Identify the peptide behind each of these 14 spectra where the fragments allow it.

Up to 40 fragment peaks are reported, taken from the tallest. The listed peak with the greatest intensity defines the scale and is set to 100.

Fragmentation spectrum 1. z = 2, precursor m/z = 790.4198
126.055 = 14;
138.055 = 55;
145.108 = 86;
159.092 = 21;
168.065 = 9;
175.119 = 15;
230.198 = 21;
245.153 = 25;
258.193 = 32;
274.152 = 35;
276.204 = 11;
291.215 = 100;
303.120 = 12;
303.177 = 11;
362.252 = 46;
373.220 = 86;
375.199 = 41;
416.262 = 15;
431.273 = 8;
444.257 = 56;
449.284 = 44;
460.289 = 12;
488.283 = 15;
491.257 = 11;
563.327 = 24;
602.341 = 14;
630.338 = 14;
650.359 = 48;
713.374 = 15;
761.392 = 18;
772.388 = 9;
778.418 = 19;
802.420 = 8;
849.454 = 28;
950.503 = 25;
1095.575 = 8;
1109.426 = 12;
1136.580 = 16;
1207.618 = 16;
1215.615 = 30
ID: [iTRAQ4plex]-IN[Deamidated]AWTAQSNSAK[iTRAQ4plex]
Chance of being right: 0.99
Other possibilities: none
Chemical formula: C63[13C]6H110N18[15N]2O22; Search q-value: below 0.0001; Taxon: Mus musculus
Labelled peaks:
126.055 = 14 [n/a];
138.055 = 55 [n/a];
145.108 = 86 [cleaved tag];
159.092 = 21 [immonium W];
168.065 = 9 [n/a];
175.119 = 15 [n/a];
230.198 = 21 [a1];
245.153 = 25 [n/a];
258.193 = 32 [b1];
274.152 = 35 [n/a];
276.204 = 11 [n/a];
291.215 = 100 [y1];
303.120 = 12 [n/a];
303.177 = 11 [n/a];
362.252 = 46 [y2];
373.220 = 86 [b2];
375.199 = 41 [n/a];
416.262 = 15 [a3];
431.273 = 8 [y3-H2O];
444.257 = 56 [b3];
449.284 = 44 [y3];
460.289 = 12 [n/a];
488.283 = 15 [n/a];
491.257 = 11 [n/a];
563.327 = 24 [y4];
602.341 = 14 [a4];
630.338 = 14 [b4];
650.359 = 48 [y5];
713.374 = 15 [b5-H2O];
761.392 = 18 [y6-NH3];
772.388 = 9 [n/a];
778.418 = 19 [y6];
802.420 = 8 [b6];
849.454 = 28 [y7];
950.503 = 25 [y8];
1095.575 = 8 [n/a];
1109.426 = 12 [n/a];
1136.580 = 16 [y9];
1207.618 = 16 [y10];
1215.615 = 30 [n/a]

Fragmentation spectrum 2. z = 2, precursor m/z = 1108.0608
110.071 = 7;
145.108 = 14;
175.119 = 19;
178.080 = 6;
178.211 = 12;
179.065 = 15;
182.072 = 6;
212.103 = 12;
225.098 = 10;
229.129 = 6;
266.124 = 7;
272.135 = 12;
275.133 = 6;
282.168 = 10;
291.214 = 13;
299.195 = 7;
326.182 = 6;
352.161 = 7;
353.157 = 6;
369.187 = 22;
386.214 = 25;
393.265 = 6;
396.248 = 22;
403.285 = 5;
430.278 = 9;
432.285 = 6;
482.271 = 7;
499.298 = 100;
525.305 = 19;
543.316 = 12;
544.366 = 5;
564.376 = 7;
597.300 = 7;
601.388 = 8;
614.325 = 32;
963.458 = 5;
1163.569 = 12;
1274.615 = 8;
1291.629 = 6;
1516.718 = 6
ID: [iTRAQ4plex]-HRFLSHQ[Deamidated]SIFSDDLPNR as its M+1 isotope
Chance of being right: 0.60
Other possibilities: [iTRAQ4plex]-HRFLSHQSIFSDDLPNR as its M+2 isotope (0.30)
Taxon: Mus musculus
Labelled peaks, assuming the first:
110.071 = 7 [immonium H];
145.108 = 14 [cleaved tag];
175.119 = 19 [y1];
178.080 = 6 [n/a];
178.211 = 12 [n/a];
179.065 = 15 [n/a];
182.072 = 6 [n/a];
212.103 = 12 [int(PN)];
225.098 = 10 [int(SH)];
229.129 = 6 [n/a];
266.124 = 7 [n/a];
272.135 = 12 [y2-NH3];
275.133 = 6 [n/a];
282.168 = 10 [b1];
291.214 = 13 [n/a];
299.195 = 7 [n/a];
326.182 = 6 [n/a];
352.161 = 7 [n/a];
353.157 = 6 [n/a];
369.187 = 22 [y3-NH3];
386.214 = 25 [y3];
393.265 = 6 [n/a];
396.248 = 22 [n/a];
403.285 = 5 [n/a];
430.278 = 9 [n/a];
432.285 = 6 [n/a];
482.271 = 7 [y4-NH3];
499.298 = 100 [y4];
525.305 = 19 [n/a];
543.316 = 12 [n/a];
544.366 = 5 [n/a];
564.376 = 7 [n/a];
597.300 = 7 [y5-NH3];
601.388 = 8 [n/a];
614.325 = 32 [y5];
963.458 = 5 [y8];
1163.569 = 12 [y10];
1274.615 = 8 [n/a];
1291.629 = 6 [n/a];
1516.718 = 6 [n/a]

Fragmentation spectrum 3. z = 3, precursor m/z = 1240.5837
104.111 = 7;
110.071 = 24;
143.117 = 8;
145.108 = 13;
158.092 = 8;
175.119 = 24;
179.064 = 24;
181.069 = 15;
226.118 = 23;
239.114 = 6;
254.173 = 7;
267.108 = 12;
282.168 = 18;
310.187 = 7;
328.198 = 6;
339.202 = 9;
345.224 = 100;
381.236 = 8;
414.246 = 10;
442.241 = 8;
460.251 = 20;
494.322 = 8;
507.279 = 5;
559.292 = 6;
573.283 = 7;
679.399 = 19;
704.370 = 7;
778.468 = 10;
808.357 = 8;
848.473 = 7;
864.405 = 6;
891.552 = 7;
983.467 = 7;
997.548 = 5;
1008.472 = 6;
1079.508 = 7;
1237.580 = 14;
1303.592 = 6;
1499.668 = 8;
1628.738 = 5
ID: [iTRAQ4plex]-HPQILDHC[Carbamidomethyl]FYQGSIIHEFDSAASISTC[Carbamidomethyl]N[Deamidated]GLR as its M+1 isotope
Chance of being right: 0.90
Other possibilities: none
Chemical formula: C159[13C]3H244N45[15N]O51S2; Taxon: Mus musculus
Labelled peaks:
104.111 = 7 [n/a];
110.071 = 24 [immonium H];
143.117 = 8 [n/a];
145.108 = 13 [cleaved tag];
158.092 = 8 [y1-NH3];
175.119 = 24 [y1];
179.064 = 24 [n/a];
181.069 = 15 [n/a];
226.118 = 23 [int(PQ)];
239.114 = 6 [int(HE-CO)];
254.173 = 7 [a1];
267.108 = 12 [int(HE)];
282.168 = 18 [b1];
310.187 = 7 [n/a];
328.198 = 6 [y3-NH3];
339.202 = 9 [int(PQI)];
345.224 = 100 [y3];
381.236 = 8 [n/a];
414.246 = 10 [n/a];
442.241 = 8 [y4-H2O];
460.251 = 20 [y4];
494.322 = 8 [n/a];
507.279 = 5 [b3];
559.292 = 6 [n/a];
573.283 = 7 [b8(2+)];
679.399 = 19 [n/a];
704.370 = 7 [int(PQILDH)];
778.468 = 10 [n/a];
808.357 = 8 [y7];
848.473 = 7 [b6];
864.405 = 6 [b13(2+)];
891.552 = 7 [n/a];
983.467 = 7 [n/a];
997.548 = 5 [n/a];
1008.472 = 6 [y9];
1079.508 = 7 [y10];
1237.580 = 14 [y12];
1303.592 = 6 [n/a];
1499.668 = 8 [y14];
1628.738 = 5 [y15]

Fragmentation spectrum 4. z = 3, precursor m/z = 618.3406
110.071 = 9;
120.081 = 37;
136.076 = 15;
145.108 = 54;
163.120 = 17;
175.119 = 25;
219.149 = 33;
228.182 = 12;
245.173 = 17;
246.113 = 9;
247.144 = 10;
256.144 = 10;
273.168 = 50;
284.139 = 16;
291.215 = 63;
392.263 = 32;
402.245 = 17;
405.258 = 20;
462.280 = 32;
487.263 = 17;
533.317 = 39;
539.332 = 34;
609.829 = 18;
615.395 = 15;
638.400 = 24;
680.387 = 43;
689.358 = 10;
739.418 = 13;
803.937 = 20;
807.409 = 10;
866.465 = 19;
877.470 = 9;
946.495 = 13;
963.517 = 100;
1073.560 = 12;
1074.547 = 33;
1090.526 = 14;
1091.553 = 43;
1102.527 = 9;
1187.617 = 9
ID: VFEGNRPTNSIVFTK[iTRAQ4plex]
Chance of being right: 0.99
Other possibilities: none
Chemical formula: C81[13C]3H133N22[15N]O24; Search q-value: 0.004; Taxon: Mus musculus
Labelled peaks:
110.071 = 9 [n/a];
120.081 = 37 [immonium F];
136.076 = 15 [n/a];
145.108 = 54 [cleaved tag];
163.120 = 17 [n/a];
175.119 = 25 [n/a];
219.149 = 33 [a2];
228.182 = 12 [n/a];
245.173 = 17 [n/a];
246.113 = 9 [n/a];
247.144 = 10 [b2];
256.144 = 10 [n/a];
273.168 = 50 [n/a];
284.139 = 16 [n/a];
291.215 = 63 [y1];
392.263 = 32 [y2];
402.245 = 17 [n/a];
405.258 = 20 [n/a];
462.280 = 32 [n/a];
487.263 = 17 [n/a];
533.317 = 39 [n/a];
539.332 = 34 [y3];
609.829 = 18 [n/a];
615.395 = 15 [n/a];
638.400 = 24 [y4];
680.387 = 43 [n/a];
689.358 = 10 [n/a];
739.418 = 13 [y12(2+)];
803.937 = 20 [y13(2+)];
807.409 = 10 [n/a];
866.465 = 19 [n/a];
877.470 = 9 [y14(2+)];
946.495 = 13 [n/a];
963.517 = 100 [n/a];
1073.560 = 12 [n/a];
1074.547 = 33 [n/a];
1090.526 = 14 [n/a];
1091.553 = 43 [n/a];
1102.527 = 9 [b10];
1187.617 = 9 [n/a]

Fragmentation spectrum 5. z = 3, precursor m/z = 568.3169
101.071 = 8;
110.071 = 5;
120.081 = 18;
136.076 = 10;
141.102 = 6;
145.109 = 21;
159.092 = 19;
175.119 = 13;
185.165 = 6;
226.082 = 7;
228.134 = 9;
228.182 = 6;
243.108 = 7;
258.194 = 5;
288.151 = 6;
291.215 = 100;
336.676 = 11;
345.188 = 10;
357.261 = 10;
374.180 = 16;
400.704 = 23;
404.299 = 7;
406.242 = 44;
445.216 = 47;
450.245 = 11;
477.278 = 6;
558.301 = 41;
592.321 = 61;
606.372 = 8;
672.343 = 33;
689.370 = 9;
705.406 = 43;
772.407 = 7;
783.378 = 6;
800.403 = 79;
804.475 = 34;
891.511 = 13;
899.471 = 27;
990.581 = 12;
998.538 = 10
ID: [iTRAQ4plex]-NN[Deamidated]ALNQVVLWDK[iTRAQ4plex]
Chance of being right: 0.50
Other possibilities: [iTRAQ4plex]-N[Deamidated]NALNQVVLWDK[iTRAQ4plex] (0.45)
Taxon: Mus musculus
Labelled peaks, assuming the first:
101.071 = 8 [immonium Q];
110.071 = 5 [n/a];
120.081 = 18 [n/a];
136.076 = 10 [n/a];
141.102 = 6 [n/a];
145.109 = 21 [cleaved tag];
159.092 = 19 [immonium W];
175.119 = 13 [n/a];
185.165 = 6 [n/a];
226.082 = 7 [n/a];
228.134 = 9 [int(LN)];
228.182 = 6 [n/a];
243.108 = 7 [int(NQ)];
258.194 = 5 [n/a];
288.151 = 6 [y3-NH3(2+)];
291.215 = 100 [y1];
336.676 = 11 [n/a];
345.188 = 10 [n/a];
357.261 = 10 [n/a];
374.180 = 16 [b2];
400.704 = 23 [n/a];
404.299 = 7 [n/a];
406.242 = 44 [y2];
445.216 = 47 [b3];
450.245 = 11 [n/a];
477.278 = 6 [n/a];
558.301 = 41 [b4];
592.321 = 61 [y3];
606.372 = 8 [n/a];
672.343 = 33 [b5];
689.370 = 9 [n/a];
705.406 = 43 [y4];
772.407 = 7 [a6];
783.378 = 6 [b6-NH3];
800.403 = 79 [b6];
804.475 = 34 [y5];
891.511 = 13 [n/a];
899.471 = 27 [b7];
990.581 = 12 [n/a];
998.538 = 10 [b8]

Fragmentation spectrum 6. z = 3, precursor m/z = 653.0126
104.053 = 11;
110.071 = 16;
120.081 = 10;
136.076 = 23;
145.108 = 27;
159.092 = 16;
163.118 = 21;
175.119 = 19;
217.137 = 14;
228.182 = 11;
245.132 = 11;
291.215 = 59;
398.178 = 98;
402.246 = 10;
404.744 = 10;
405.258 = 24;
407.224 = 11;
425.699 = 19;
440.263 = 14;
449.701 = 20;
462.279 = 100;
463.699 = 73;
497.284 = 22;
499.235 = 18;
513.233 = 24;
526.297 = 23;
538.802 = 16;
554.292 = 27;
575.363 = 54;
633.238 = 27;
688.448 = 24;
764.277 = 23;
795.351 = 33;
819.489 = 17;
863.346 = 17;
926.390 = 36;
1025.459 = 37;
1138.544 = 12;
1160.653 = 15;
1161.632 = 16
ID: [iTRAQ4plex]-QHSN[Ammonia-loss]SNMVIMLIGNK[iTRAQ4plex]
Chance of being right: 0.30
Other possibilities: [iTRAQ4plex]-QHSNSN[Ammonia-loss]MVIMLIGNK[iTRAQ4plex] (0.30); [iTRAQ4plex]-Q[Ammonia-loss]HSNSNMVIMLIGNK[iTRAQ4plex] (0.15)
Labelled peaks, assuming the first:
104.053 = 11 [immonium M];
110.071 = 16 [immonium H];
120.081 = 10 [n/a];
136.076 = 23 [n/a];
145.108 = 27 [cleaved tag];
159.092 = 16 [n/a];
163.118 = 21 [n/a];
175.119 = 19 [n/a];
217.137 = 14 [int(IM-CO)];
228.182 = 11 [n/a];
245.132 = 11 [int(IM)];
291.215 = 59 [y1];
398.178 = 98 [b6(2+)];
402.246 = 10 [n/a];
404.744 = 10 [n/a];
405.258 = 24 [y2];
407.224 = 11 [n/a];
425.699 = 19 [n/a];
440.263 = 14 [n/a];
449.701 = 20 [n/a];
462.279 = 100 [y3];
463.699 = 73 [b7(2+)];
497.284 = 22 [n/a];
499.235 = 18 [n/a];
513.233 = 24 [b8(2+)];
526.297 = 23 [n/a];
538.802 = 16 [n/a];
554.292 = 27 [n/a];
575.363 = 54 [y4];
633.238 = 27 [n/a];
688.448 = 24 [y5];
764.277 = 23 [n/a];
795.351 = 33 [b6];
819.489 = 17 [y6];
863.346 = 17 [n/a];
926.390 = 36 [b7];
1025.459 = 37 [b8];
1138.544 = 12 [b9];
1160.653 = 15 [n/a];
1161.632 = 16 [n/a]

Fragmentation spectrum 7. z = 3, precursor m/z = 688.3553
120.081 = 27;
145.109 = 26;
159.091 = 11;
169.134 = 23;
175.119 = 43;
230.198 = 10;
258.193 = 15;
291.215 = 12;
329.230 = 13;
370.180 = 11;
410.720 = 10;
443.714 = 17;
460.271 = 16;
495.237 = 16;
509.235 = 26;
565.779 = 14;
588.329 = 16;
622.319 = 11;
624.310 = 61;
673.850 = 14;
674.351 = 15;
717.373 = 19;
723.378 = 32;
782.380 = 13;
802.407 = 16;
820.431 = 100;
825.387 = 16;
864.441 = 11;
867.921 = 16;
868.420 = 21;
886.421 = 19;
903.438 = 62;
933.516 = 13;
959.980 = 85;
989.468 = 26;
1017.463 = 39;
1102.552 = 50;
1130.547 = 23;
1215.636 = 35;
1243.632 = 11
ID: no reliable match

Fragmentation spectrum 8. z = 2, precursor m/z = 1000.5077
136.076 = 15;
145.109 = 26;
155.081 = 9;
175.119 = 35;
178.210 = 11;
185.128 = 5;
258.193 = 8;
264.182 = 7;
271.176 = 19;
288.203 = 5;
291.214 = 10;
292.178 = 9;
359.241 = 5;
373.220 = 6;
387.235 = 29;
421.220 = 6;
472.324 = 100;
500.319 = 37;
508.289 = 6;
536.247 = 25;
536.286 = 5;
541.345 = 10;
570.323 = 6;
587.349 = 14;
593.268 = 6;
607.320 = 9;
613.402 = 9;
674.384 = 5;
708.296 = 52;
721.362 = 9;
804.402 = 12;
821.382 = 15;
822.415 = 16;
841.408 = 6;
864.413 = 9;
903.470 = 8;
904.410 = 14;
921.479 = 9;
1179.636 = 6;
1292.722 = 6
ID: [iTRAQ4plex]-FEDGDLTLYQSN[Deamidated]AILR
Chance of being right: 0.99
Other possibilities: none
Chemical formula: C86[13C]3H138N21[15N]O30; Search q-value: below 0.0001
Labelled peaks:
136.076 = 15 [immonium Y];
145.109 = 26 [cleaved tag];
155.081 = 9 [n/a];
175.119 = 35 [y1];
178.210 = 11 [n/a];
185.128 = 5 [int(AI)];
258.193 = 8 [n/a];
264.182 = 7 [a1];
271.176 = 19 [y2-NH3];
288.203 = 5 [y2];
291.214 = 10 [n/a];
292.178 = 9 [b1];
359.241 = 5 [n/a];
373.220 = 6 [n/a];
387.235 = 29 [n/a];
421.220 = 6 [b2];
472.324 = 100 [y4];
500.319 = 37 [n/a];
508.289 = 6 [n/a];
536.247 = 25 [b3];
536.286 = 5 [n/a];
541.345 = 10 [n/a];
570.323 = 6 [y5-NH3];
587.349 = 14 [y5];
593.268 = 6 [b4];
607.320 = 9 [n/a];
613.402 = 9 [n/a];
674.384 = 5 [y6];
708.296 = 52 [b5];
721.362 = 9 [n/a];
804.402 = 12 [n/a];
821.382 = 15 [b6];
822.415 = 16 [n/a];
841.408 = 6 [n/a];
864.413 = 9 [n/a];
903.470 = 8 [n/a];
904.410 = 14 [b7-H2O];
921.479 = 9 [n/a];
1179.636 = 6 [y10];
1292.722 = 6 [y11]

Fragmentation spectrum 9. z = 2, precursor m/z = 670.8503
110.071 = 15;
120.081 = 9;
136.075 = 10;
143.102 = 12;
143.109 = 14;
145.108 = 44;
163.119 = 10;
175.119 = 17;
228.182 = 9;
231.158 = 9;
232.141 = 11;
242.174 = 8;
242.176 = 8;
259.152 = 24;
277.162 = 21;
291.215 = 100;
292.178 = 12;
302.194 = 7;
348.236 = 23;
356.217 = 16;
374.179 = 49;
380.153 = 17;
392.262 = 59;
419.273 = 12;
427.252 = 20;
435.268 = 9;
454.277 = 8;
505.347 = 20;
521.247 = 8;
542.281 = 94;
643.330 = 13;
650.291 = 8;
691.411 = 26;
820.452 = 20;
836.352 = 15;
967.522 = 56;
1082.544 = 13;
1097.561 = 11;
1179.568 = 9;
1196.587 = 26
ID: [iTRAQ4plex]-NN[Deamidated]FEGEITK[iTRAQ4plex]
Chance of being right: 0.99
Other possibilities: none
Chemical formula: C53[13C]6H93N13[15N]2O20; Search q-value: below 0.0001; Taxon: Mus musculus
Labelled peaks:
110.071 = 15 [n/a];
120.081 = 9 [immonium F];
136.075 = 10 [n/a];
143.102 = 12 [n/a];
143.109 = 14 [n/a];
145.108 = 44 [cleaved tag];
163.119 = 10 [n/a];
175.119 = 17 [n/a];
228.182 = 9 [n/a];
231.158 = 9 [a1];
232.141 = 11 [n/a];
242.174 = 8 [n/a];
242.176 = 8 [n/a];
259.152 = 24 [b1];
277.162 = 21 [n/a];
291.215 = 100 [y1];
292.178 = 12 [n/a];
302.194 = 7 [n/a];
348.236 = 23 [n/a];
356.217 = 16 [n/a];
374.179 = 49 [b2];
380.153 = 17 [n/a];
392.262 = 59 [y2];
419.273 = 12 [n/a];
427.252 = 20 [n/a];
435.268 = 9 [n/a];
454.277 = 8 [n/a];
505.347 = 20 [y3];
521.247 = 8 [b3];
542.281 = 94 [n/a];
643.330 = 13 [n/a];
650.291 = 8 [b4];
691.411 = 26 [y5];
820.452 = 20 [y6];
836.352 = 15 [b6];
967.522 = 56 [y7];
1082.544 = 13 [y8];
1097.561 = 11 [n/a];
1179.568 = 9 [n/a];
1196.587 = 26 [n/a]

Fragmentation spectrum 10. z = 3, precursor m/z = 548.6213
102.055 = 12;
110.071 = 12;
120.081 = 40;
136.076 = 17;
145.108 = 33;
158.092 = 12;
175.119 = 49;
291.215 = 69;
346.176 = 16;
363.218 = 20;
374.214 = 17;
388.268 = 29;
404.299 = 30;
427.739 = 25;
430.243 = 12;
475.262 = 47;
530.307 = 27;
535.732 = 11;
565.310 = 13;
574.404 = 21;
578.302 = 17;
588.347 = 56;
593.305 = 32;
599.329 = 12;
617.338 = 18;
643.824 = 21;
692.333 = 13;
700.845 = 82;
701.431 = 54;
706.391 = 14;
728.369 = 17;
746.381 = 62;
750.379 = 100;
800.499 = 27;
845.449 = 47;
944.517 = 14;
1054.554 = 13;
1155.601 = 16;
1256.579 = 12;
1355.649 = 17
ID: [iTRAQ4plex]-VNMTAEEEGLLK[iTRAQ4plex], carrying a sodium ion in place of a proton (+21.982 Da) at an undetermined site
Chance of being right: 0.90
Other possibilities: none
Taxon: Mus musculus
Labelled peaks:
102.055 = 12 [immonium E];
110.071 = 12 [n/a];
120.081 = 40 [n/a];
136.076 = 17 [n/a];
145.108 = 33 [cleaved tag];
158.092 = 12 [n/a];
175.119 = 49 [n/a];
291.215 = 69 [y1];
346.176 = 16 [n/a];
363.218 = 20 [n/a];
374.214 = 17 [n/a];
388.268 = 29 [n/a];
404.299 = 30 [y2];
427.739 = 25 [y6(2+)];
430.243 = 12 [n/a];
475.262 = 47 [n/a];
530.307 = 27 [n/a];
535.732 = 11 [n/a];
565.310 = 13 [n/a];
574.404 = 21 [y4];
578.302 = 17 [y9(2+)];
588.347 = 56 [n/a];
593.305 = 32 [n/a];
599.329 = 12 [n/a];
617.338 = 18 [n/a];
643.824 = 21 [y10(2+)];
692.333 = 13 [y11-NH3(2+)];
700.845 = 82 [y11(2+)];
701.431 = 54 [n/a];
706.391 = 14 [n/a];
728.369 = 17 [n/a];
746.381 = 62 [n/a];
750.379 = 100 [n/a];
800.499 = 27 [n/a];
845.449 = 47 [n/a];
944.517 = 14 [n/a];
1054.554 = 13 [y8];
1155.601 = 16 [y9];
1256.579 = 12 [n/a];
1355.649 = 17 [n/a]

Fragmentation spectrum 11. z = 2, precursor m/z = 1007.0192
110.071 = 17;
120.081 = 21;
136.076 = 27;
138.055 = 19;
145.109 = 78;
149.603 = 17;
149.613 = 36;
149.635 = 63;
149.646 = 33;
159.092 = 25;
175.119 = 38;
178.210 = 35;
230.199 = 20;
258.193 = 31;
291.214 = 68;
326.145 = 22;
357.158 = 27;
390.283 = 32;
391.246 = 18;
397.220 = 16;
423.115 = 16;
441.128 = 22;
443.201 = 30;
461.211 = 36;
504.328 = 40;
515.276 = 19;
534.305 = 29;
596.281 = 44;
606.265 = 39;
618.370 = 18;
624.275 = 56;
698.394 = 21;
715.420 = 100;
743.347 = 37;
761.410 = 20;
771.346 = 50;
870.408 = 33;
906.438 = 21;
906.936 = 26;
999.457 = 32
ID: [iTRAQ4plex]-NS[Formyl]SYFVEWIPNNVK[iTRAQ4plex]
Chance of being right: 0.50
Other possibilities: [iTRAQ4plex]-NSS[Formyl]YFVEWIPNNVK[iTRAQ4plex] (0.40)
Labelled peaks, assuming the first:
110.071 = 17 [n/a];
120.081 = 21 [immonium F];
136.076 = 27 [immonium Y];
138.055 = 19 [n/a];
145.109 = 78 [cleaved tag];
149.603 = 17 [n/a];
149.613 = 36 [n/a];
149.635 = 63 [n/a];
149.646 = 33 [n/a];
159.092 = 25 [immonium W];
175.119 = 38 [n/a];
178.210 = 35 [n/a];
230.199 = 20 [n/a];
258.193 = 31 [n/a];
291.214 = 68 [y1];
326.145 = 22 [int(PNN)];
357.158 = 27 [b2-NH3];
390.283 = 32 [y2];
391.246 = 18 [n/a];
397.220 = 16 [n/a];
423.115 = 16 [n/a];
441.128 = 22 [n/a];
443.201 = 30 [b3-H2O];
461.211 = 36 [b3];
504.328 = 40 [y3];
515.276 = 19 [n/a];
534.305 = 29 [n/a];
596.281 = 44 [a4];
606.265 = 39 [b4-H2O];
618.370 = 18 [y4];
624.275 = 56 [b4];
698.394 = 21 [y5-NH3];
715.420 = 100 [y5];
743.347 = 37 [a5];
761.410 = 20 [n/a];
771.346 = 50 [b5];
870.408 = 33 [b6];
906.438 = 21 [n/a];
906.936 = 26 [n/a];
999.457 = 32 [b7]

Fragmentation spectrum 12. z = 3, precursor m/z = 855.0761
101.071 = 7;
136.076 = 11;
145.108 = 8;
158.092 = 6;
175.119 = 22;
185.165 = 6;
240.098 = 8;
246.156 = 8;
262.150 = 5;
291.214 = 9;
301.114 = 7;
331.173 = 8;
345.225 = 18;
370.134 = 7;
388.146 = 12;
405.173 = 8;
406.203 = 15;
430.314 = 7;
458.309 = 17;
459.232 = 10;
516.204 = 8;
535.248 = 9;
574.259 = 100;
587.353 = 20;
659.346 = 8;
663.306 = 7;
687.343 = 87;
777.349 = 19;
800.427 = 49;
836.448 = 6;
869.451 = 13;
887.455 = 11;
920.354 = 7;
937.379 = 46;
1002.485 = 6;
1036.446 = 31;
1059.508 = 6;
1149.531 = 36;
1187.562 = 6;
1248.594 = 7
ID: [iTRAQ4plex]-GEQDLISN[Deamidated]GQQVLVC[Carbamidomethyl]NQEGSSR
Chance of being right: 0.90
Other possibilities: none
Chemical formula: C100[13C]3H171N32[15N]O41S; Taxon: Mus musculus
Labelled peaks:
101.071 = 7 [immonium Q];
136.076 = 11 [n/a];
145.108 = 8 [cleaved tag];
158.092 = 6 [y1-NH3];
175.119 = 22 [y1];
185.165 = 6 [n/a];
240.098 = 8 [n/a];
246.156 = 8 [n/a];
262.150 = 5 [y2];
291.214 = 9 [n/a];
301.114 = 7 [int(N[Deamidated]GQ)];
331.173 = 8 [b2];
345.225 = 18 [n/a];
370.134 = 7 [n/a];
388.146 = 12 [int(SN[Deamidated]GQ)];
405.173 = 8 [n/a];
406.203 = 15 [y4];
430.314 = 7 [n/a];
458.309 = 17 [n/a];
459.232 = 10 [b3];
516.204 = 8 [n/a];
535.248 = 9 [y5];
574.259 = 100 [b4];
587.353 = 20 [n/a];
659.346 = 8 [a5];
663.306 = 7 [y6];
687.343 = 87 [b5];
777.349 = 19 [y7];
800.427 = 49 [b6];
836.448 = 6 [n/a];
869.451 = 13 [b7-H2O];
887.455 = 11 [b7];
920.354 = 7 [y8-NH3];
937.379 = 46 [y8];
1002.485 = 6 [b8];
1036.446 = 31 [y9];
1059.508 = 6 [b9];
1149.531 = 36 [y10];
1187.562 = 6 [b10];
1248.594 = 7 [y11]

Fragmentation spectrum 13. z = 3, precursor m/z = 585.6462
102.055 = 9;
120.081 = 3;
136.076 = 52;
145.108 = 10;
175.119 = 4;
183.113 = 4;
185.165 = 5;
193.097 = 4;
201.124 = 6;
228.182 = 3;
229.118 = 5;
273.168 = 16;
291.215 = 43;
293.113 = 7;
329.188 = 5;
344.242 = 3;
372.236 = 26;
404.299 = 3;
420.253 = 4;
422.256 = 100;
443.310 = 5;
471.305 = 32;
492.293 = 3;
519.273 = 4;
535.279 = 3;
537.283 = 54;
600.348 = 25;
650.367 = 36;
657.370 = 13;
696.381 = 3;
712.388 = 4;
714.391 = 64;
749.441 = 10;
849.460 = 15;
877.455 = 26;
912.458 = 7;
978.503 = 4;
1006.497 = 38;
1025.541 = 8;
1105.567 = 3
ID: [iTRAQ4plex]-QVVEGGYEVLN[Deamidated]MK[iTRAQ4plex]
Chance of being right: 0.99
Other possibilities: none
Chemical formula: C72[13C]6H127N17[15N]2O24S; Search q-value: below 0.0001; Taxon: Mus musculus
Labelled peaks:
102.055 = 9 [immonium E];
120.081 = 3 [n/a];
136.076 = 52 [immonium Y];
145.108 = 10 [cleaved tag];
175.119 = 4 [n/a];
183.113 = 4 [n/a];
185.165 = 5 [n/a];
193.097 = 4 [n/a];
201.124 = 6 [int(VE-CO)];
228.182 = 3 [n/a];
229.118 = 5 [int(VE)];
273.168 = 16 [b1];
291.215 = 43 [y1];
293.113 = 7 [int(YE)];
329.188 = 5 [n/a];
344.242 = 3 [a2];
372.236 = 26 [b2];
404.299 = 3 [n/a];
420.253 = 4 [n/a];
422.256 = 100 [y2];
443.310 = 5 [a3];
471.305 = 32 [b3];
492.293 = 3 [n/a];
519.273 = 4 [y3-H2O];
535.279 = 3 [n/a];
537.283 = 54 [y3];
600.348 = 25 [b4];
650.367 = 36 [y4];
657.370 = 13 [b5];
696.381 = 3 [b6-H2O];
712.388 = 4 [n/a];
714.391 = 64 [b6];
749.441 = 10 [y5];
849.460 = 15 [a7];
877.455 = 26 [b7];
912.458 = 7 [n/a];
978.503 = 4 [a8];
1006.497 = 38 [b8];
1025.541 = 8 [n/a];
1105.567 = 3 [b9]

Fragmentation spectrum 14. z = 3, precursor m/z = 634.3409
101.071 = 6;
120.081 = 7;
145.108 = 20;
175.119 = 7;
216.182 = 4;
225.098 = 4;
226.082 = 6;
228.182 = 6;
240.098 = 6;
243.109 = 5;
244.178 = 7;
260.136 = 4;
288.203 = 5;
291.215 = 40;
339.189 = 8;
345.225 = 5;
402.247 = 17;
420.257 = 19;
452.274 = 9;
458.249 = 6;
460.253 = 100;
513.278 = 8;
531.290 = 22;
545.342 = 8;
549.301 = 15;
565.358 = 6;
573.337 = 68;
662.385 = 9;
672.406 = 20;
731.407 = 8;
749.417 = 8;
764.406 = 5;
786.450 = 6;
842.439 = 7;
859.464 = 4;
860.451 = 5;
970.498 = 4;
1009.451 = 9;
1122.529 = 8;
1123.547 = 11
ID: none found

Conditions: Derived from Mus musculus. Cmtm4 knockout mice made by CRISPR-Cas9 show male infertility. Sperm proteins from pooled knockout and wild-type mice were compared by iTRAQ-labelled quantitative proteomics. Experimental condition: material: sperm; itraq mix: Cmtm4 knockout and wild type. Digestion of the proteins employed trypsin. Recorded on Q Exactive.